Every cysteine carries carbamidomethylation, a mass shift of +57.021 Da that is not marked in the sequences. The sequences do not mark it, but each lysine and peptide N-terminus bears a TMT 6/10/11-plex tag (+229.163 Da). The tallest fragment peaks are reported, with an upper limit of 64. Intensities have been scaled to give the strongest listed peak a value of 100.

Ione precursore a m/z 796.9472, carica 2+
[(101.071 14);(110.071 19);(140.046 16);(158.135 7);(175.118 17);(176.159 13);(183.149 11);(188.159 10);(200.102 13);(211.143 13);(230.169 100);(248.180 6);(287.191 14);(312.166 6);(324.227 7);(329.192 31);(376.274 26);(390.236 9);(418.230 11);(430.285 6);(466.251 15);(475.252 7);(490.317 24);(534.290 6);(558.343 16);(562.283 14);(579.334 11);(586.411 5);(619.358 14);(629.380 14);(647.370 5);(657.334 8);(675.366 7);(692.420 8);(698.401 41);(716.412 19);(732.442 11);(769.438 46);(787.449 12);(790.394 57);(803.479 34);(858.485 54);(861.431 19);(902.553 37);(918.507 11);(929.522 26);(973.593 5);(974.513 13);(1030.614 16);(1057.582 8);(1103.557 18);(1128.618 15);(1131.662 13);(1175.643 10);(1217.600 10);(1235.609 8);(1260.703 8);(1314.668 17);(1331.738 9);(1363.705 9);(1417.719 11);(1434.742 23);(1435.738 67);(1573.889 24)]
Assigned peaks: 376.274: y1, 490.317: y2, 619.358: y3, 732.442: y4, 803.479: y5, 918.507: y6, 1175.643: y9, 287.191: b1, 418.230: b2, 475.252: b3, 562.283: b4, 675.366: b5, 790.394: b6, 861.431: b7, 974.513: b8, 1103.557: b9, 1217.600: b10, 390.236: a2, 534.290: a4, 647.370: a5, 230.169: tag ion
ID: GMGSLDALENK
Chance of being right: 90%
PTMs: only the fixed ones
Elemental formula: C62[13C]8H119N15[15N]2O22S
Calculated mass: 1591.8645 Da
Share of listed intensity explained: 36%
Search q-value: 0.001
Taxon: Nematostella vectensis
Precursor neutral mass: 1591.880 Da
Order not fixed by the main ion series: none

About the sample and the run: The sample was taken from Nematostella vectensis. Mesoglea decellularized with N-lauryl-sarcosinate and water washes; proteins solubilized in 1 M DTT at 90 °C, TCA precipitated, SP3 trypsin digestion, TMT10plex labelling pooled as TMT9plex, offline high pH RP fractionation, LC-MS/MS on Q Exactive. Sample conditions: material: decellularized mesoglea (extracellular matrix). Enzyme used for proteolysis: trypsin. MS instrument: Q Exactive.